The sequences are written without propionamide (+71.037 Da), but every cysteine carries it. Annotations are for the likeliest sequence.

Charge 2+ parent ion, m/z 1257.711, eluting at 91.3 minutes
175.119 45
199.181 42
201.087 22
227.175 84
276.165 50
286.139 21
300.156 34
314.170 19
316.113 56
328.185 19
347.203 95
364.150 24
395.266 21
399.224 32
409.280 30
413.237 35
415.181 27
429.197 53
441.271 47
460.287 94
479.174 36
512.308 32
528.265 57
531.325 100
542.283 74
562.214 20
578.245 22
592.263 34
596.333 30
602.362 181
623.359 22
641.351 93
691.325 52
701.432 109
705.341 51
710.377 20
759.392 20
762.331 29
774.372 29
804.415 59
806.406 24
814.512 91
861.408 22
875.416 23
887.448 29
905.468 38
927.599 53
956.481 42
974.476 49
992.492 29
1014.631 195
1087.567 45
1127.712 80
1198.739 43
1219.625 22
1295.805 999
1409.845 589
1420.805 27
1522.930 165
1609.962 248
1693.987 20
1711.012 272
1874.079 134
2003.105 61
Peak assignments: 175.119 (y1+ +R) | 276.165 (y2+ +T) | 347.203 (y3+ +A) | 460.287 (y4+ +L) | 531.325 (y5+ +A) | 602.362 (y6+ +A) | 701.432 (y7+ +V) | 814.512 (y8+ +L) | 927.599 (y9+ +L) | 1014.631 (y10+ +S) | 1127.712 (y11+ +L) | 1295.805 (y13+ +PA) | 1409.845 (y14+ +N) | 1522.930 (y15+ +L) | 1609.962 (y16+ +S) | 1711.012 (y17+ +T) | 1874.079 (y18+ +Y) | 2003.105 (y19+ +E) | 227.175 (b2+ +LL) | 441.271 (b4+ +VD) | 512.308 (b5+ +A) | 641.351 (b6+ +E) | 804.415 (b7+ +Y) | 905.468 (b8+ +T) | 992.492 (b9+ +S) | 1219.625 (b11+ +LN) | 1693.987 (y17-NH3+) | 887.448 (b8-H2O+) | 974.476 (b9-H2O+) | 1087.567 (b10-H2O+) | 199.181 (a2+) | 201.087 (int. AE) | 286.139 (int. VDA) | 316.113 (int. DAE) | 328.185 (int. LVD) | 364.150 (int. AEY) | 399.224 (int. LVDA) | 415.181 (int. VDAE) | 479.174 (int. DAEY)
Best candidate: LLVDAEYTSLNPALSLLVAALATR (0.99)
PTMs: none | Molecular formula: C114H192N28O35 | Theoretical neutral mass: 2513.4105 Da | Backbone bonds with an ion: 20 of 23 | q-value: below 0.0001 | From protein: Hydroxyproline dehydrogenase (PRODH2, A6QQ74) | Position in protein: 235-258 | Organism: Bos taurus | Residues whose order the peaks leave open: V3-D4, P12-A13

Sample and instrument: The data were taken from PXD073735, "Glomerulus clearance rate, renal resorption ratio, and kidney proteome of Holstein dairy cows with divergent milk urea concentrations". Organism: Bos taurus. Conditions of this sample: strain: German Holstein; material: kidney cortex and medulla; medium: total mixed ration, 15% crude protein. Cleaved with trypsin. Source instrument: Q Exactive HF.